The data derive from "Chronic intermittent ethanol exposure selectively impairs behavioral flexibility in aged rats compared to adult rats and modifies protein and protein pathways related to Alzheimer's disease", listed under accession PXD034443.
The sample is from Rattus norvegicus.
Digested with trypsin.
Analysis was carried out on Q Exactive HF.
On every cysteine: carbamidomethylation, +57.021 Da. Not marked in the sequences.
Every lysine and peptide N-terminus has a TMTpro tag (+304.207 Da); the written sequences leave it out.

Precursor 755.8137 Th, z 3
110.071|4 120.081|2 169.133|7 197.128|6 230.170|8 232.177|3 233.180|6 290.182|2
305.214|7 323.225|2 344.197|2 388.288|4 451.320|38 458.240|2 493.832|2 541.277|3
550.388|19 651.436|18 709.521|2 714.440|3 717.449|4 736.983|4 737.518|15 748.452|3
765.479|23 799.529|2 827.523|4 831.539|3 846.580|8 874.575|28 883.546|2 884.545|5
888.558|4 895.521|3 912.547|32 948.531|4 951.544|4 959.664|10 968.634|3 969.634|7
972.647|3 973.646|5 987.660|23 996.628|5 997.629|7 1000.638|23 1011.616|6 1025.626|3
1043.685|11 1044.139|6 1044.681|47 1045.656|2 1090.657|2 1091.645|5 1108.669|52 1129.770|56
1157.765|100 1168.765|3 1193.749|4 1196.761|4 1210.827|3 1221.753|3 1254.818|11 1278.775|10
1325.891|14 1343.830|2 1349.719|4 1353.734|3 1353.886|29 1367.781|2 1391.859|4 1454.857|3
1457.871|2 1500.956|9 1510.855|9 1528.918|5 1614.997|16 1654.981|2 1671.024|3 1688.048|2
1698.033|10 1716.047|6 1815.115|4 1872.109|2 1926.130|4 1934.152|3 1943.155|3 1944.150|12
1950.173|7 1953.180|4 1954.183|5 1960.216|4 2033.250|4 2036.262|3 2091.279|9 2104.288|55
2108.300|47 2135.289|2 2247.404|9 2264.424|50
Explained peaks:
- y1, 451.320
- y2, 550.388
- y3, 651.436
- y4, 765.479
- y5, 912.547
- y6, 1011.616
- y7, 1108.669
- y8, 1221.753
- y9, 1278.775
- y10, 1391.859
- y11, 1528.918
- b1, 737.518
- b2, 874.575
- b3, 987.660
- b4, 1044.681
- b5, 1157.765
- b6, 1254.818
- b7, 1353.886
- b8, 1500.956
- b9, 1614.997
- b10, 1716.047
- b11, 1815.115
- y4-NH3, 748.452
- y5-NH3, 895.521
- y7-H2O, 1090.657
- y7-NH3, 1091.645
- b10-H2O, 1698.033
- a1, 709.521
- a2, 846.580
- a3, 959.664
- a5, 1129.770
- a7, 1325.891
- a10, 1688.048
- int(PV-CO), 169.133
- int(PV), 197.128
- int(PVF), 344.197
- int(PVFN), 458.240
- imm H, 110.071
- imm F, 120.081
- whole tag, 305.214
Top candidate: KHLGLPVFNTVK - 0.99
Modifications: only the fixed ones; Molecular formula: C88[13C]21H180N20[15N]6O24; Calculated mass: 2264.4190 Da; Matched intensity: 61%; Backbone bonds with an ion: 11 of 11; Species: Rattus norvegicus; Observed mass: 2264.419 Da; Stretches of unproven order: none